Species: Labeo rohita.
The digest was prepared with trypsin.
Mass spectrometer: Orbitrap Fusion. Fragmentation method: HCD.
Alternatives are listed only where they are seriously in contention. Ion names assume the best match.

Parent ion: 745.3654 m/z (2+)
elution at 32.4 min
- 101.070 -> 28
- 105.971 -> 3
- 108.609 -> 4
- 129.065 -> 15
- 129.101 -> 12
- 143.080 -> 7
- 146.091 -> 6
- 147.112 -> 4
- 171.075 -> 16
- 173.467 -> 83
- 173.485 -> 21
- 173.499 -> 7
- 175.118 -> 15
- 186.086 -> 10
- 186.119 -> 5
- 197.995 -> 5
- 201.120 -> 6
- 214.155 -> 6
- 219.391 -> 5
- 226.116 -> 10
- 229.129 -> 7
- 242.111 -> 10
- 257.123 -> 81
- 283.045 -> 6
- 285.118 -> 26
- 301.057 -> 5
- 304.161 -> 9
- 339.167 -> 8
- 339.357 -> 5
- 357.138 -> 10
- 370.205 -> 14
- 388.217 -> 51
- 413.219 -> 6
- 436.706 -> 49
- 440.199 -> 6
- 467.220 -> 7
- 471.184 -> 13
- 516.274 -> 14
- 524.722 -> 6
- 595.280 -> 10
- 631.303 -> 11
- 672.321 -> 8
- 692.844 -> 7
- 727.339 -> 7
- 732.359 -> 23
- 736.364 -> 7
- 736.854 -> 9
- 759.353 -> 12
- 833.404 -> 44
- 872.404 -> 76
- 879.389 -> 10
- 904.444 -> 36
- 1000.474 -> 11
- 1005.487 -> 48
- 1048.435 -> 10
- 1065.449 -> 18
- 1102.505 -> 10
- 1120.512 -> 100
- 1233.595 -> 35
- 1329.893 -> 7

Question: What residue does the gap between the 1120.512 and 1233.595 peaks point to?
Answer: Gap 113.083: leucine or isoleucine (L/I), residue mass 113.084.

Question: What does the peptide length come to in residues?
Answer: Length: 14 residues.

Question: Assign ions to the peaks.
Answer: 175.118 [y(1) +R] | 304.161 [y(2) +E] | 732.359 [y(6)] | 833.404 [y(7) +T] | 904.444 [y(8) +A] | 1005.487 [y(9) +T] | 1120.512 [y(10) +D] | 1233.595 [y(11) +I] | 129.065 [b(2) +AG] | 257.123 [b(3) +Q] | 370.205 [b(4) +I] | 1102.505 [y(10)-H2O] | 672.321 [y(12)-H2O^2] | 467.220 [b(5)-H2O] | 101.070 [a(2)] | 229.129 [a(3)] | 736.364 [precursor-H2O^2] | 736.854 [precursor-NH3^2] | 186.086 [int. GQ]

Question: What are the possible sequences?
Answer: AGQIDTATSQNVER [99%]

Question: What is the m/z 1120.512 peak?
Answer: m/z 1120.512 represents y(10), namely the last 10 residues (DTATSQNVER), charge 1+.

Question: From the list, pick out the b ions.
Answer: b2, b3 and b4.

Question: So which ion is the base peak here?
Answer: m/z 1120.512 represents y(10), namely the last 10 residues (DTATSQNVER), charge 1+.

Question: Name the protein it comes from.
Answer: Uridine 5'-monophosphate synthase (ROHU_019575, A0A498N4V9), residues 184 to 197 (not unique: other genes encoding it, 2).